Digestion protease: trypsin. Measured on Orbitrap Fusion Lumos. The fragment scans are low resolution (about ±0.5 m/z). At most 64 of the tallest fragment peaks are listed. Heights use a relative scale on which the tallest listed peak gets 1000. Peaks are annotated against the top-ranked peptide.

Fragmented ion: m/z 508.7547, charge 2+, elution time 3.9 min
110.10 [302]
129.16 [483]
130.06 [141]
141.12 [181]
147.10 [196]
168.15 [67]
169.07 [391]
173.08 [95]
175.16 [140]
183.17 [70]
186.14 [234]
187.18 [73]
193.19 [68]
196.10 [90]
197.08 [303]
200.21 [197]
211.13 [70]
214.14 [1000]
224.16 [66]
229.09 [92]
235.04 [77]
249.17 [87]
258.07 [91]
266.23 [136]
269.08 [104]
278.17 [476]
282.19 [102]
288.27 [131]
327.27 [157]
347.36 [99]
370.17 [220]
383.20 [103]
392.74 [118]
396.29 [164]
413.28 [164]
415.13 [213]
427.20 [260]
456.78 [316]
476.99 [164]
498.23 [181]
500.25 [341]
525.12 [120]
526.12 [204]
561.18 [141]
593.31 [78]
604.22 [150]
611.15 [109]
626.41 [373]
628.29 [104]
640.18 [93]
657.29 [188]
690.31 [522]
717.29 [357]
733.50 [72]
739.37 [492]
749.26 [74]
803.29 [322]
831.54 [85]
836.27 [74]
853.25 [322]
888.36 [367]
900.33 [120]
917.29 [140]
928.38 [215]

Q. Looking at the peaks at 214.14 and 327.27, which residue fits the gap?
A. gap=113.13; residue=leucine or isoleucine (L/I); residue mass=113.08

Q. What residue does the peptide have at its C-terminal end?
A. K (lysine).

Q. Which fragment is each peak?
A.
- y1 +K, 147.10
- y2 +M, 278.17
- y3 +H, 415.13
- y5 +M[Oxidation]Q, 690.31
- y6 +L, 803.29
- y7 +N, 917.29
- b2 +VN, 214.14
- b3 +L, 327.27
- b6 +M[Oxidation]QH, 739.37
- y1-H2O, 129.16
- b2-H2O, 196.10
- b2-NH3, 197.08
- a2, 186.14
- Imm-H, 110.10

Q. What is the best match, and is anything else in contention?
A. VNLM[Oxidation]QHMK, confident

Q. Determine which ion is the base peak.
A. The ion b2 accounts for m/z 214.14: the first 2 residues (VN), charge 1+.

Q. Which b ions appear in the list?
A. b2, b3 and b6.

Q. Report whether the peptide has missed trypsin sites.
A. No missed cleavages.

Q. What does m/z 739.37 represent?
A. That's b6 at m/z 739.37, in other words the first 6 residues (VNLMQH), charge 1+.